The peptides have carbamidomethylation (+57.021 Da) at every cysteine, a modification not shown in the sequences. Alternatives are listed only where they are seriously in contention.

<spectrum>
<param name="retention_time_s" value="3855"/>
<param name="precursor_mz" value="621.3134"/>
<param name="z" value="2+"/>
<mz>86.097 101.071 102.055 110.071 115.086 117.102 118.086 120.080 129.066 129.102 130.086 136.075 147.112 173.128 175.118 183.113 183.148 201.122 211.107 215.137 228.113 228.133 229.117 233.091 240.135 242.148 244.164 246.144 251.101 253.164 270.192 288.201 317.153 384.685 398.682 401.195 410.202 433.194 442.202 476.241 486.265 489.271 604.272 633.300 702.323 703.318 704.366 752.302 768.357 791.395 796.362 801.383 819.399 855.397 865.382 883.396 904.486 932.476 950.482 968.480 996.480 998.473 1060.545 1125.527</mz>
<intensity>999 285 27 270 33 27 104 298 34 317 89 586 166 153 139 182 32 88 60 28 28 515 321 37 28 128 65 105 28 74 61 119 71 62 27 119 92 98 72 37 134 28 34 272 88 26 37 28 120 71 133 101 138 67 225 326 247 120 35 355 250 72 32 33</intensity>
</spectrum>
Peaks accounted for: y1 +V 118.09; y2 +Q 246.14; b2 +LR 270.19; b4 +SE 486.27; b5 +M[Oxidation] 633.30; b5^2+ 317.15; b6 +Y 796.36; b6^2+ 398.68; b7 +S 883.40; b7^2+ 442.20; b8 +L 996.48; y2-H2O 228.13; y2-NH3 229.12; b2-NH3 253.16; b7-CH4SO 819.40; b7-H2O 865.38; b7-H2O^2+ 433.19; b8-CH4SO 932.48; b9-CH4SO 1060.55; a7 855.40; a8 968.48; int SL-CO 173.13; int SL-H2O 183.11; int SL 201.12; int YS-H2O 233.09; int LQ 242.15; int YS 251.10; immonium L/I 86.10; immonium Q 101.07; immonium E 102.06; immonium Y 136.08
Putative peptide: LRSEM[Oxidation]YSLQV (almost certain, 99%)
Elemental formula: C53H88N14O18S; Error: +0.1 ppm; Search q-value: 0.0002; Taxon: Mytilus edulis; Order not fixed by the main ion series: L1-R2, S3-E4

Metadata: The sample under study is from Mytilus edulis. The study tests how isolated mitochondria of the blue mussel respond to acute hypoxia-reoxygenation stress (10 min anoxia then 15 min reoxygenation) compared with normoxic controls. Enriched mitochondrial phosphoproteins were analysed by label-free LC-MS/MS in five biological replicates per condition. Sample conditions: material: digestive gland mitochondria; extract: phosphoprotein enrichment; treatment: normoxic control. Digestion was done with trypsin. The data come from Q Exactive.